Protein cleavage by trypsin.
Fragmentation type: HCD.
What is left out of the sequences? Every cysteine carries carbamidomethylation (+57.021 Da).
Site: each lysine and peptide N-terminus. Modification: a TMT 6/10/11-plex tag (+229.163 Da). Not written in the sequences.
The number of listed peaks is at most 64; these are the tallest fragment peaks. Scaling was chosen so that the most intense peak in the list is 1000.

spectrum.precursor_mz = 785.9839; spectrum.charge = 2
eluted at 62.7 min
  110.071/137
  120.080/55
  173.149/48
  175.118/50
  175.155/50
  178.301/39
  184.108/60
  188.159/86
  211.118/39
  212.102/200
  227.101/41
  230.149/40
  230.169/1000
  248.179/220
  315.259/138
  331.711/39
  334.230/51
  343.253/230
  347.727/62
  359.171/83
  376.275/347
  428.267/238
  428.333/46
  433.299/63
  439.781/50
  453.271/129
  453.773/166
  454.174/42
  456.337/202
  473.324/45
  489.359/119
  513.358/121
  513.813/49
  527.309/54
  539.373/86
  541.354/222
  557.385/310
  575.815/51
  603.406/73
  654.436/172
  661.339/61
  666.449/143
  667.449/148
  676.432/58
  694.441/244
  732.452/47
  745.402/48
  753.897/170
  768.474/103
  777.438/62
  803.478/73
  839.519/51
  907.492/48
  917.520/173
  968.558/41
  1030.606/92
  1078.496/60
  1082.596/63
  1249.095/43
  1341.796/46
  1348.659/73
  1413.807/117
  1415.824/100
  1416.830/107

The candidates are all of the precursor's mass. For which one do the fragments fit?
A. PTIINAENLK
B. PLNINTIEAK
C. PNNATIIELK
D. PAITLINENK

A
The number of matched b and y ions is 14 for A, 1 for B, 3 for C and 1 for D.

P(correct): 99%
Assigned peaks: cleaved tag at 230.169, y1 at 376.275, b2 at 428.267, b3 at 541.354, y6 at 917.520, b4 at 654.436, a3 at 513.358, y2 at 489.359, b5 at 768.474, y7 at 1030.606, y5 at 803.478, y3 at 603.406, b8 at 1082.596, b6 at 839.519, y4 at 732.452, b7 at 968.558